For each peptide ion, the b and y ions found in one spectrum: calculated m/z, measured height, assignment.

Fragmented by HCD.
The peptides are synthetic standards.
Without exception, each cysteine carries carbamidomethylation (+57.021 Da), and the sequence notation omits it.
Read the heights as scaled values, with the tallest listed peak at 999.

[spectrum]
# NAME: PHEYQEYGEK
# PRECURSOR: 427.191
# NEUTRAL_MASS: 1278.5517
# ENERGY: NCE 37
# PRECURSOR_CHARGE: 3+
#mz,relative abundance,label
147.113,250,y1
235.119,999,b2
248.624,10,y4++
276.155,60,y2
333.177,320,y3
364.162,310,b3
496.240,210,y4
527.225,80,b4
625.283,60,y5
655.283,40,b5
784.326,10,b6

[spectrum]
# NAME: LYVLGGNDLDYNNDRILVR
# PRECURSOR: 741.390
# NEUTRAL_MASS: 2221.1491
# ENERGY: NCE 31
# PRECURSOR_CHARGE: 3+
#mz,relative abundance,label
175.119,120,y1
274.187,20,y2
277.155,689,b2
328.732,20,y5++
376.223,210,b3
387.271,20,y3
500.355,20,y4
581.820,350,y9++
639.333,40,y10++
656.457,60,y5
695.875,200,y11++
753.389,50,y12++
810.410,50,y13++
838.921,190,y14++
867.432,999,y15++
923.974,729,y16++
973.508,440,y17++
1055.040,40,y18++
1162.633,20,y9

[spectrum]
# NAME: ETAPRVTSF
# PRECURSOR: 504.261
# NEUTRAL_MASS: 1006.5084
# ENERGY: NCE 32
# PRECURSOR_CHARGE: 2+
#mz,relative abundance,label
166.086,729,y1
231.098,80,b2
253.118,380,y2
302.135,10,b3
353.698,120,y6++
555.289,20,b5
609.336,110,y5
654.357,20,b6
706.388,999,y6
755.405,100,b7
777.425,599,y7
842.437,110,b8
878.473,100,y8

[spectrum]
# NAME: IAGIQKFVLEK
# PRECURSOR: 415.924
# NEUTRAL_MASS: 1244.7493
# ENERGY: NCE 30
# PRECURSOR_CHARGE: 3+
#mz,relative abundance,label
147.113,549,y1
185.128,280,b2
242.150,260,b3
276.155,310,y2
382.239,20,y6++
389.239,380,y3
446.269,90,y7++
483.293,20,b5
488.308,250,y4
502.811,100,y8++
531.321,619,y9++
566.840,999,y10++
635.376,500,y5
758.456,20,b7
763.471,420,y6
857.524,140,b8
891.530,340,y7
1004.614,20,y8

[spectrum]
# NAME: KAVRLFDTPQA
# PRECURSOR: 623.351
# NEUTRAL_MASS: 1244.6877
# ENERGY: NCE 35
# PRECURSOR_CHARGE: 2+
#mz,relative abundance,label
200.139,30,b2
218.114,190,y2
315.166,719,y3
415.748,100,b7++
416.214,40,y4
455.309,120,b4
466.272,150,b8++
514.798,220,b9++
568.393,50,b5
578.827,100,b10++
715.461,100,b6
830.488,999,b7
931.536,669,b8
947.495,40,y8
1028.589,30,b9
1046.563,70,y9
1117.600,80,y10

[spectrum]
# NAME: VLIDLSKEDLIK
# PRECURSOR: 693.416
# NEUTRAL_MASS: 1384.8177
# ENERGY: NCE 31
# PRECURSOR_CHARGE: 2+
#mz,relative abundance,label
147.113,390,y1
213.160,999,b2
260.197,140,y2
326.244,60,b3
373.281,130,y3
416.742,20,y7++
441.271,270,b4
473.284,160,y8++
488.308,100,y4
507.279,30,b9++
530.798,320,y9++
554.355,30,b5
587.340,909,y10++
617.350,150,y5
641.387,30,b6
643.882,440,y11++
745.445,180,y6
769.482,20,b7
832.477,589,y7
898.524,40,b8
945.562,370,y8
1013.551,190,b9
1060.589,879,y9
1126.635,160,b10
1173.672,709,y10
1239.719,60,b11
1286.757,40,y11

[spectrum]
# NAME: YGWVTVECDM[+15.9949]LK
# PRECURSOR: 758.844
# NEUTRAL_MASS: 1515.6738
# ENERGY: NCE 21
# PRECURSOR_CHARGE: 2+
#mz,relative abundance,label
147.113,80,y1
221.092,20,b2
260.197,20,y2
407.171,579,b3
407.232,40,y3
506.240,300,b4
522.259,30,y4
555.762,20,y9++
607.287,120,b5
648.802,220,y10++
682.290,150,y5
706.356,80,b6
811.332,490,y6
835.398,30,b7
910.401,320,y7
1011.449,999,y8
1110.517,400,y9
1296.596,20,y10
1353.618,40,y11
1370.576,30,b11

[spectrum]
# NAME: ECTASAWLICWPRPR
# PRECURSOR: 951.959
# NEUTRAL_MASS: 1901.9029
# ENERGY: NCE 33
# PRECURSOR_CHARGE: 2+
#mz,relative abundance,label
175.119,390,y1
272.172,769,y2
290.081,519,b2
391.128,290,b3
525.326,629,y4
642.345,250,y9++
711.405,210,y5
806.314,370,b7
807.422,190,y13++
871.436,519,y6
887.437,999,y14++
919.398,200,b8
984.520,490,y7
1097.604,519,y8
1283.683,330,y9

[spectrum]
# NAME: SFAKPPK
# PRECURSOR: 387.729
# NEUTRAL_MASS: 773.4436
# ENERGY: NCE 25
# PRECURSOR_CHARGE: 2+
#mz,relative abundance,label
147.113,100,y1
235.108,340,b2
244.166,70,y2
266.150,10,b5++
270.679,40,y5++
306.145,50,b3
314.676,20,b6++
341.218,999,y3
344.213,280,y6++
434.240,20,b4
469.313,160,y4
531.293,60,b5
540.350,989,y5
628.345,40,b6
687.419,70,y6

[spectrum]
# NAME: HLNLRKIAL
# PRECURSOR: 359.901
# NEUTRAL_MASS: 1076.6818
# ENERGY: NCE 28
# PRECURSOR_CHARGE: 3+
#mz,relative abundance,label
132.102,999,y1
203.139,330,y2
251.150,549,b2
317.693,100,b5++
365.193,80,b3
381.740,839,b6++
414.277,160,y7++
438.282,569,b7++
470.819,410,y8++
473.801,959,b8++
478.277,50,b4
600.419,50,y5
634.378,60,b5
713.503,50,y6
762.473,140,b6
827.546,200,y7

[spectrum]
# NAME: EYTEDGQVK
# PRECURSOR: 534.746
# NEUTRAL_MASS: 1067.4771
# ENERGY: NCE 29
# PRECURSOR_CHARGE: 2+
#mz,relative abundance,label
147.113,240,y1
246.181,200,y2
293.113,180,b2
338.169,10,y6++
374.240,30,y3
388.693,330,y7++
394.161,20,b3
431.261,490,y4
470.225,40,y8++
546.288,999,y5
675.331,619,y6
776.378,849,y7
939.442,30,y8

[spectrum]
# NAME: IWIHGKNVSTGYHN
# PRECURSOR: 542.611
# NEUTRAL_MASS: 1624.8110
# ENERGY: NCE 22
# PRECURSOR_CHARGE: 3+
#mz,relative abundance,label
133.061,130,y1
270.120,40,y2
300.171,400,b2
413.255,60,b3
425.240,30,b7++
474.774,360,b8++
490.204,90,y4
518.290,200,b9++
538.760,210,y10++
550.314,70,b4
568.814,50,b10++
591.252,200,y5
607.289,500,y11++
663.831,999,y12++
678.284,270,y6
735.430,30,b6
747.386,130,b13++
756.871,200,y13++
777.353,30,y7

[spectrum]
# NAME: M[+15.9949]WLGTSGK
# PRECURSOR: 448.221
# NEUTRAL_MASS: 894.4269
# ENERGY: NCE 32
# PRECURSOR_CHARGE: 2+
#mz,relative abundance,label
147.113,180,y1
204.134,270,y2
291.166,420,y3
334.122,300,b2
392.214,160,y4
447.206,190,b3
449.235,979,y5
562.320,999,y6
748.399,220,y7

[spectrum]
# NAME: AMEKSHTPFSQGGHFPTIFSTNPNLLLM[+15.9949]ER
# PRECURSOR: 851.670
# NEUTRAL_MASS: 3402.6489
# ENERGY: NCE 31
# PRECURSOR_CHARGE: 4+
#mz,relative abundance,label
175.119,278,y1
203.085,97,b2
304.162,139,y2
332.127,55,b3
451.197,250,y3
460.222,55,b4
501.276,805,y8++
547.254,125,b5
548.253,55,b15+++
564.281,624,y4
614.286,125,b17+++
622.790,42,b11++
651.981,55,b18+++
677.365,721,y5
684.313,125,b6
748.341,264,b14++
785.361,333,b7
790.449,513,y6
821.875,472,b15++
904.492,347,y7
920.925,389,b17++
977.467,513,b18++
1001.545,999,y8
1029.482,69,b9
1051.002,264,b19++
1094.518,97,b20++
1111.545,42,y29+++
1115.588,153,y9
1202.063,264,b22++
1216.635,55,y10
1244.573,69,b11
1358.616,69,b13
1495.675,83,b14
1642.743,97,b15